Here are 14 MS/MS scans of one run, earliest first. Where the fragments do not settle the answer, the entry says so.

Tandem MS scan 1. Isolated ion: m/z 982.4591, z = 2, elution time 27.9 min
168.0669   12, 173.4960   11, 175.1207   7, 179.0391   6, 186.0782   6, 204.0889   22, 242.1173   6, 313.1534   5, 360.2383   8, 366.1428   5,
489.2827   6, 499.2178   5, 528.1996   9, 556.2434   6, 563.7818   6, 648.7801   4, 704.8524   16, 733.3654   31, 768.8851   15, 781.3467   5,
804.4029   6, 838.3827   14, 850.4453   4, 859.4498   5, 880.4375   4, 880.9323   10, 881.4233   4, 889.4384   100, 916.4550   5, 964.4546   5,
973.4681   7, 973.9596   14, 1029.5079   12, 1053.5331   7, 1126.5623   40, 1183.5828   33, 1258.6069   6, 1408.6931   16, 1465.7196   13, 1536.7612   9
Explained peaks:
y1 +R	175.1207
y3 +GK	360.2383
y4 +E	489.2827
y9	916.4550
y10 +P(ox)	1029.5079
y11 +P	1126.5623
y11++	563.7818
y12 +G	1183.5828
y14 +PQ	1408.6931
y14++	704.8524
y15 +G	1465.7196
y15++	733.3654
y16 +A	1536.7612
y16++	768.8851
y17++ +A	804.4029
y19++ +P(ox)G	889.4384
b6	499.2178
b7 +G	556.2434
b9 +PQ	781.3467
b10 +G	838.3827
y19-H2O++	880.4375
y19-NH3++	880.9323
precursor-H2O++	973.4681
precursor-NH3++	973.9596
internal-P(ox)GA	242.1173
internal-P(ox)GAA	313.1534
Sequence: GEP(ox)GAAGPQGPP(ox)GPSGEEGKR (prob. 0.75)

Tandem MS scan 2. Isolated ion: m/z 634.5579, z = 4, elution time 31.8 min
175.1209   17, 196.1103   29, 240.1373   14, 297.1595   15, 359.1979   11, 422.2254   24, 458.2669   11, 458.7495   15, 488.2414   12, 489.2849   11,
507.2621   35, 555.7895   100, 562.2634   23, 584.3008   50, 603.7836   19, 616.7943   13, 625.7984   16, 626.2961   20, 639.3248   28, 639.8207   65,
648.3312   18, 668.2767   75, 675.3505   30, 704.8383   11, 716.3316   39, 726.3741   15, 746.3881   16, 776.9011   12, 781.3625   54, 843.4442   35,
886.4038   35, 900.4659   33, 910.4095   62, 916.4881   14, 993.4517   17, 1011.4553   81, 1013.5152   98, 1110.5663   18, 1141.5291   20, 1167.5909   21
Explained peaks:
y1 +R	175.1209
y4 +EGK	489.2849
y6 +GE	675.3505
y7 +A	746.3881
y8 +P	843.4442
y8++	422.2254
y9 +G	900.4659
y10 +P(ox)	1013.5152
y10++	507.2621
y11 +P	1110.5663
y11++	555.7895
y12 +G	1167.5909
y12++	584.3008
y13++ +Q	648.3312
y15++ +GV	726.3741
y16++ +T	776.9011
b8	716.3316
b10 +P(ox)G	886.4038
b13 +PTG	1141.5291
y13-H2O++	639.3248
y13-NH3++	639.8207
b13-H2O++	562.2634
Sequence: GDTGAKGEP(ox)GPTGVQGPP(ox)GPAGEEGKR (prob. 0.75)

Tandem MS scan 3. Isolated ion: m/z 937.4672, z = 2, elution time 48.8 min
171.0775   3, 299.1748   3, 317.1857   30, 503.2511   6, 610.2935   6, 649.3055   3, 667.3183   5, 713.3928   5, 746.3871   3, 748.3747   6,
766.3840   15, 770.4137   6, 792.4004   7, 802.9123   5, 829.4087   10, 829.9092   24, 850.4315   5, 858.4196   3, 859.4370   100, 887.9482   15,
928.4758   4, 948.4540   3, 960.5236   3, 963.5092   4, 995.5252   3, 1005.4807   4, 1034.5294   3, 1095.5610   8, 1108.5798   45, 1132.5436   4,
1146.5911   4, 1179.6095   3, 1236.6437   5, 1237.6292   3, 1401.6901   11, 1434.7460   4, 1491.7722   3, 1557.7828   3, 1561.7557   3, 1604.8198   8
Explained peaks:
y3 +P(ox)GK	317.1857
y5 +GE	503.2511
y7 +PL	713.3928
y8 +G	770.4137
y11 +GPA	995.5252
y12 +P(ox)	1108.5798
y13 +A	1179.6095
y14 +G	1236.6437
y16 +PT	1434.7460
y17 +G	1491.7722
y17++	746.3871
y18 +P(ox)	1604.8198
y18++	802.9123
y19++ +P(ox)	859.4370
y20++ +G	887.9482
b9	766.3840
b18	1557.7828
y3-H2O	299.1748
y19-H2O++	850.4315
b9-H2O	748.3747
precursor-H2O++	928.4758
internal-GP(ox)	171.0775
Sequence: VGP(ox)P(ox)GPTGAP(ox)GPAGPLGEP(ox)GK (prob. 0.75)

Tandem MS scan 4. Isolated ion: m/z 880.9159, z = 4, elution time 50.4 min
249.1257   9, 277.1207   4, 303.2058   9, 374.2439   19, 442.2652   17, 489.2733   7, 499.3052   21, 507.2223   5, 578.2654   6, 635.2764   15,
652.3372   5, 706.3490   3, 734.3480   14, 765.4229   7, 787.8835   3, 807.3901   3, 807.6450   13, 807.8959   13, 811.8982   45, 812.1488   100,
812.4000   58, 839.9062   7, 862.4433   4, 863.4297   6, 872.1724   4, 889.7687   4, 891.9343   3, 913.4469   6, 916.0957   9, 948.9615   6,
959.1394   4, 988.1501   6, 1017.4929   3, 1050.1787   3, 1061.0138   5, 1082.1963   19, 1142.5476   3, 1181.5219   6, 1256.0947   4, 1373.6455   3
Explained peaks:
y4	499.3052
y7++ +LRD	442.2652
y14++	891.9343
y15++ +N	948.9615
y16++ +H	1017.4929
y17++ +S	1061.0138
y18++ +Y	1142.5476
y20++ +VQ	1256.0947
y22+++ +GV	889.7687
y23+++ +A	913.4469
y24+++ +H	959.1394
y25+++ +S	988.1501
y28+++ +PGQ	1082.1963
y28++++	811.8982
b2 +FE	277.1207
a2	249.1257
y28++++ iso1	812.1488
y28++++ iso2	812.4000
Sequence: FEPGQSHAGVVQYSHNQM(diox)QEHVDLRDPNIR (prob. 0.35)

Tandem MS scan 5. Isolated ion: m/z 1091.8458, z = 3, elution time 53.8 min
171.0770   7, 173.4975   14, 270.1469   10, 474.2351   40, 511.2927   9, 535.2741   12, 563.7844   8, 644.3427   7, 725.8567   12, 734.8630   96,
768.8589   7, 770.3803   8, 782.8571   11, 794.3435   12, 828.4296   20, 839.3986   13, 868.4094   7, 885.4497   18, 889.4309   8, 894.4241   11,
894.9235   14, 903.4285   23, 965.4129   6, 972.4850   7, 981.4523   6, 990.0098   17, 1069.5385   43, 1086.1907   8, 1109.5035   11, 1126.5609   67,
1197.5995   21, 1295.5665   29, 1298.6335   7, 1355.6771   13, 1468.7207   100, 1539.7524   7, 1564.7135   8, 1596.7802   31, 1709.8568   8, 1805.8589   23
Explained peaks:
y4	474.2351
y6 +GL	644.3427
y8 +PS	828.4296
y9 +G	885.4497
y10 +S	972.4850
y11 +P	1069.5385
y11++	535.2741
y12 +G	1126.5609
y12++	563.7844
y13 +A	1197.5995
y15 +GT	1355.6771
y16 +P(ox)	1468.7207
y16++	734.8630
y17 +A	1539.7524
y17++	770.3803
y18 +G	1596.7802
y19 +L	1709.8568
y22++ +P(ox)GV	990.0098
b2 +GP(ox)	171.0770
b12	1109.5035
b14 +GE	1295.5665
b17 +P(ox)GV	1564.7135
b17++	782.8571
b18++ +L	839.3986
b20 +GA	1805.8589
b20++	903.4285
y16-H2O++	725.8567
b20-H2O++	894.4241
b20-NH3++	894.9235
precursor-NH3+++	1086.1907
internal-P(ox)GV	270.1469
internal-P(ox)GVLGA	511.2927
Sequence: GP(ox)SGPP(ox)GP(ox)DGNKGEP(ox)GVLGAP(ox)GTAGPSGPSGLP(ox)GER (prob. 0.15); or GP(ox)SGP(ox)P(ox)GPDGNKGEP(ox)GVLGAP(ox)GTAGPSGPSGLP(ox)GER (prob. 0.15)

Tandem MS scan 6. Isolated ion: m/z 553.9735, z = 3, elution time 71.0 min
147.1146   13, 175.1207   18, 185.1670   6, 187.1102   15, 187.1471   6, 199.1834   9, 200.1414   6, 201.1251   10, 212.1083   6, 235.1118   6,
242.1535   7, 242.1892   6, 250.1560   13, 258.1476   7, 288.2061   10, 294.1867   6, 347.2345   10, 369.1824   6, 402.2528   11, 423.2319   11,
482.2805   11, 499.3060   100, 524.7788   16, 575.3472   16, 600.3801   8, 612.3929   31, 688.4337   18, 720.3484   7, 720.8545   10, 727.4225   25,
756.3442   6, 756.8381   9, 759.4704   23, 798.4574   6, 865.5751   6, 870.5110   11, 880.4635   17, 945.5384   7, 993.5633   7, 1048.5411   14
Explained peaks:
y1 +R	175.1207
y2 +L	288.2061
y3 +N	402.2528
y4 +P	499.3060
y4++	250.1560
y5 +I	612.3929
y6 +D	727.4225
y7 +A	798.4574
y8 +F	945.5384
b3++ +K(cm)LT	201.1251
b5 +AK	600.3801
b9	1048.5411
b9++	524.7788
y4-NH3	482.2805
b7-NH3++	423.2319
internal-AK	200.1414
Sequence: K(cm)LTAKDFADIPNLR (prob. 0.60); or KLTAK(cm)DFADIPNLR (prob. 0.15)

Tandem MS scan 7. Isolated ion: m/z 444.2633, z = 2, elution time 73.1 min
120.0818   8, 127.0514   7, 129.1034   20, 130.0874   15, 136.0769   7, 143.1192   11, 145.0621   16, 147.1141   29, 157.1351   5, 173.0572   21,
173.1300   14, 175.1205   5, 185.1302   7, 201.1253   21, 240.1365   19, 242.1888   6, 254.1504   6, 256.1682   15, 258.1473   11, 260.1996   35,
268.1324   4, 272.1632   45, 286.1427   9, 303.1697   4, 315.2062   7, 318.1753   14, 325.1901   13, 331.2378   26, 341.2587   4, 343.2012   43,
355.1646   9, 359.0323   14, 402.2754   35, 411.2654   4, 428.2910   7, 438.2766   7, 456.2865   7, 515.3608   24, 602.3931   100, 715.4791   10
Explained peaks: none
Sequence: no reliable match

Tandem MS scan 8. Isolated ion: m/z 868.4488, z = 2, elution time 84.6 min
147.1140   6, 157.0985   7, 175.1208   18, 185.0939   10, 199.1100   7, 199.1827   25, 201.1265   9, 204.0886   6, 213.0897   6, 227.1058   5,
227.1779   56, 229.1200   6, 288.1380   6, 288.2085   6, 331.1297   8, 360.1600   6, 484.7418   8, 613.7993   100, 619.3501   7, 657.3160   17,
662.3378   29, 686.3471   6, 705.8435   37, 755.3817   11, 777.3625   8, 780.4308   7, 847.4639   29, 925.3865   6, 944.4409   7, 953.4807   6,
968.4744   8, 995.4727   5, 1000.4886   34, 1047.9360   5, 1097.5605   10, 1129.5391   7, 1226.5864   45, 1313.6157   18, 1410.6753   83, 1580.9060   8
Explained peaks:
y1 +R	175.1208
y2 +L	288.2085
y6	780.4308
y8 +GM(diox)	1000.4886
y9 +E	1129.5391
y10 +P	1226.5864
y10++	613.7993
y11 +S	1313.6157
y11++	657.3160
y12 +P	1410.6753
y12++	705.8435
y13++ +V	755.3817
b2 +LL	227.1779
a2	199.1827
internal-PS-CO	157.0985
internal-PS	185.0939
internal-PE-CO	199.1100
internal-PE	227.1058
Sequence: LLVPSPEGM(diox)SEIYLR (prob. 0.90)
Elemental formula: C77H126N18O25S
Residues the ladder does not order: G8-M9, S10-Y13

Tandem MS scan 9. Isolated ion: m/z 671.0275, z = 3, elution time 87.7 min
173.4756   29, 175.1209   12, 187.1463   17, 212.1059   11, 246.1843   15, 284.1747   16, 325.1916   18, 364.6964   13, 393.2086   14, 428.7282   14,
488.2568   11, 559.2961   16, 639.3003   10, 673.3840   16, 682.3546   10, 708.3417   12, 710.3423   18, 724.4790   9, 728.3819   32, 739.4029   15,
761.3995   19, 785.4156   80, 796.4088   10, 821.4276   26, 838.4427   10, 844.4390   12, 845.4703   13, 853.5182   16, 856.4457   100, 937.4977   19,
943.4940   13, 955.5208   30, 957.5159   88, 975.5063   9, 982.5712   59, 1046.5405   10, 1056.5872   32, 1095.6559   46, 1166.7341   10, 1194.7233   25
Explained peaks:
y2 +HK	284.1747
y6	728.3819
y6++	364.6964
y7 +G	785.4156
y7++	393.2086
y8 +A	856.4457
y8++	428.7282
y9 +V	955.5208
b3 +IPN	325.1916
b9	957.5159
b10 +V	1056.5872
internal-PNIY	488.2568
internal-PNIYA	559.2961
Sequence: IPNIYAIGDVVAGP(ox)M(ox)LAHK (prob. 0.35)

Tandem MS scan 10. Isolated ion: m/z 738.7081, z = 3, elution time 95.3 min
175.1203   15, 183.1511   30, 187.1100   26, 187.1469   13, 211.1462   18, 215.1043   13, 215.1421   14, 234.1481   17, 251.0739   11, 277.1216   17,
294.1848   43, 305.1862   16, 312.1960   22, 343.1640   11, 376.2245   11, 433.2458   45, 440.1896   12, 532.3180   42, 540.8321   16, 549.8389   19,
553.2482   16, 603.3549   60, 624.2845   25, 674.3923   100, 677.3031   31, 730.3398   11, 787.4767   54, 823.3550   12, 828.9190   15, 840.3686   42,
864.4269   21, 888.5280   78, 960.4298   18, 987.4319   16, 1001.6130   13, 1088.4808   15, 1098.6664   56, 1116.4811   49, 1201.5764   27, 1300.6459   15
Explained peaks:
y2 +SK	234.1481
y3 +A	305.1862
y4 +A	376.2245
y5 +G	433.2458
y6 +V	532.3180
y7 +A	603.3549
y8 +A	674.3923
y9 +L	787.4767
y10 +T	888.5280
y11 +L	1001.6130
y12 +P	1098.6664
y12++	549.8389
b2 +VS	187.1100
b6	677.3031
b7 +Y	840.3686
b8 +F	987.4319
b9 +E	1116.4811
y12-H2O++	540.8321
a9	1088.4808
internal-PL-CO	183.1511
internal-LT-CO	187.1469
internal-PL	211.1462
internal-LT	215.1421
internal-FE	277.1216
internal-PLT-H2O	294.1848
internal-PLT	312.1960
internal-YFE	440.1896
Sequence: VSQM(diox)AQYFEPLTLAAVGAASK (prob. 0.85)
Elemental formula: C98H156N24O32S
Residues the ladder does not order: V1-S2, Q3-Q6, S20-K21

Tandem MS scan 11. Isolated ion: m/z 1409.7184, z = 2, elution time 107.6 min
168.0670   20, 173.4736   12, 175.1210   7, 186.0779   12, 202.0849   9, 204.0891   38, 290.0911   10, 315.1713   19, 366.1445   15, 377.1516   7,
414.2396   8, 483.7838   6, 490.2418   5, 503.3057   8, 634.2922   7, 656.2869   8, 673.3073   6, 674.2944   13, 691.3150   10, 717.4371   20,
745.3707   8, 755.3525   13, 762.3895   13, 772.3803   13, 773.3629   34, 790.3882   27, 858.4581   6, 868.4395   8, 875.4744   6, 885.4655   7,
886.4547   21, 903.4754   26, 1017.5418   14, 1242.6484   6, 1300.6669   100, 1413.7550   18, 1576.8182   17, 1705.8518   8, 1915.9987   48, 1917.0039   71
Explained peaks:
y1 +R	175.1210
y5	503.3057
y7 +TL	717.4371
y10 +NAD	1017.5418
y13 +PGE	1300.6669
y14 +L	1413.7550
y15 +Y	1576.8182
y16 +E	1705.8518
y18 +PL	1915.9987
b2 +SN	202.0849
b3 +L	315.1713
b4 +V	414.2396
b6 +GM(diox)	634.2922
b7 +G	691.3150
b8 +V	790.3882
b9 +I	903.4754
b12 +PLE	1242.6484
b7-H2O	673.3073
b7-NH3	674.2944
b8-H2O	772.3803
b8-NH3	773.3629
b9-H2O	885.4655
b9-NH3	886.4547
a8	762.3895
a9	875.4744
internal-VGM(diox)G	377.1516
y18 iso1	1917.0039
Sequence: SNLVGM(diox)GVIPLEYLPGENADTLGLTGR (prob. 0.85)
Elemental formula: C122H200N32O42S
Source protein: Cytoplasmic aconitate hydratase (ACO1, A0A8D1WH67)
Residues the ladder does not order: S1-N2, G5-M6, P10-L11, P15-E17, N18-D20, T21-L22, G23-G26

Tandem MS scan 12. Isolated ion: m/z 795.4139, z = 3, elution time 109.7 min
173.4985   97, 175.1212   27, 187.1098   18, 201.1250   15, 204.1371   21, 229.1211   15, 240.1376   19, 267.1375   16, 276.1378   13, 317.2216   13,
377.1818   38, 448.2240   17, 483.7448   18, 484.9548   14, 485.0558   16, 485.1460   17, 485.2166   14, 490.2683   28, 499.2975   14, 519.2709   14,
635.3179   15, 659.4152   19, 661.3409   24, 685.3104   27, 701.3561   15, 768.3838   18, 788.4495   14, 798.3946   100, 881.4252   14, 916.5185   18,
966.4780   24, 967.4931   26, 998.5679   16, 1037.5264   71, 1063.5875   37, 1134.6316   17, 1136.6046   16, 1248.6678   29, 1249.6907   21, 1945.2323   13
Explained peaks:
y2 +GK	204.1371
y3 +L	317.2216
y7	659.4152
y8 +E	788.4495
y9 +Q	916.5185
y10 +F	1063.5875
y11 +A	1134.6316
y12 +N	1248.6678
b6	685.3104
b7 +I	798.3946
b8++ +P	448.2240
b9 +A	966.4780
b9++	483.7448
b10 +A	1037.5264
b10++	519.2709
b11 +V	1136.6046
b13++ +NA	661.3409
y2-NH3	187.1098
internal-SL	201.1250
internal-DI	229.1211
internal-PAA	240.1376
internal-FQ	276.1378
Sequence: H(ox)LVM(ox)GDIPAAVNAFQEAASLLGK (prob. 0.70)

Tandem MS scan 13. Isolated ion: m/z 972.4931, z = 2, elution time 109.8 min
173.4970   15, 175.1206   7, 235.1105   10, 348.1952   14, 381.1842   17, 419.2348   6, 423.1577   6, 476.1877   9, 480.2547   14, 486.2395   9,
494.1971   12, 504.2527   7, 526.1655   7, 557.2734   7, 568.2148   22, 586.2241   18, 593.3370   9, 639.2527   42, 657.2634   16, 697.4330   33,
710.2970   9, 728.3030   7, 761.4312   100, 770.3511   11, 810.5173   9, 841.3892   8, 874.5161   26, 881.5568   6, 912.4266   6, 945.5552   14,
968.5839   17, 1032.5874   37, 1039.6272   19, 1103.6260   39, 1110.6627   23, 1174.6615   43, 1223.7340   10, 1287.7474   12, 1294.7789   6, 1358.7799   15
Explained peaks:
y3 +M(ox)SK	381.1842
y4 +V	480.2547
y5 +L	593.3370
y7 +PA	761.4312
y8 +L	874.5161
y9 +A	945.5552
y10 +S	1032.5874
y11 +A	1103.6260
y12 +A	1174.6615
y13 +L	1287.7474
y14 +A	1358.7799
b2 +YA	235.1105
b3 +I	348.1952
b5 +C(triox)S	586.2241
b6 +A	657.2634
b7 +L	770.3511
b8 +A	841.3892
b9 +A	912.4266
y7-CH4SO	697.4330
y8-CH4SO	810.5173
y9-CH4SO	881.5568
y10-CH4SO	968.5839
y11-CH4SO	1039.6272
y12-CH4SO	1110.6627
y14-CH4SO	1294.7789
b5-H2O	568.2148
b6-H2O	639.2527
internal-AIC(triox)S	423.1577
Sequence: YAIC(triox)SALAASALPALVM(ox)SK (prob. 0.90)
Elemental formula: C84H142N20O28S2
Residues the ladder does not order: Y1-A2, C4-S5, P13-A14, M17-K19

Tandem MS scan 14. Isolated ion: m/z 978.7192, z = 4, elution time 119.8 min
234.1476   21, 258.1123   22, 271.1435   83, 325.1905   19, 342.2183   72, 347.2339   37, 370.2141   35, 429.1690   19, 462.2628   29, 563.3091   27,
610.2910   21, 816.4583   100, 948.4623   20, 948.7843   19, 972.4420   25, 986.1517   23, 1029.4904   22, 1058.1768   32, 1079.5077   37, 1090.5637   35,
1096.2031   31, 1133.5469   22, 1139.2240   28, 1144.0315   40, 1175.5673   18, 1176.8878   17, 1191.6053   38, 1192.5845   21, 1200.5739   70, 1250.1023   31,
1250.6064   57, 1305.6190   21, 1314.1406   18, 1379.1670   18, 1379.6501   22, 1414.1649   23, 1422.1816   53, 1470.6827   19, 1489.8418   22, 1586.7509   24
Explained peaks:
y2 +SK	234.1476
y3 +I	347.2339
y4 +D	462.2628
y5 +T	563.3091
y8 +PGV	816.4583
y10 +LC(cm)	1090.5637
y11 +T	1191.6053
y17++	972.4420
y19++ +TL	1079.5077
y20++ +E	1144.0315
y21++ +L	1200.5739
y22++ +V	1250.1023
y23++ +Q	1314.1406
y25++ +SE	1422.1816
y25+++	948.4623
y26+++ +L	986.1517
y28++ +SE	1586.7509
y28+++	1058.1768
b3 +VGN	271.1435
b4 +V	370.2141
y23-NH3++	1305.6190
b6-NH3	610.2910
a4	342.2183
internal-QE	258.1123
y22++ iso1	1250.6064
Sequence: VGNVQELSELSEQVLETLHDAM(ox)H(ox)ETLC(cm)PGVTDISK (prob. 0.35); or VGNVQELSELSEQVLETLH(ox)DAM(ox)HETLC(cm)PGVTDISK (prob. 0.35)

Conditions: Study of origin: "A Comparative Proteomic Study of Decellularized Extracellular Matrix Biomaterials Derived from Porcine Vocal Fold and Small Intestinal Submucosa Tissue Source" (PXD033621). Sampled organism(s): Sus scrofa. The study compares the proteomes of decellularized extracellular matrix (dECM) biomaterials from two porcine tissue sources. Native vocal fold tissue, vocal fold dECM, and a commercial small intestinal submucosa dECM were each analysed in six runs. Sample conditions: material: small intestinal submucosa; treatment: decellularized (commercial). Digestion enzyme: trypsin. The instrument in this experiment was Orbitrap Fusion.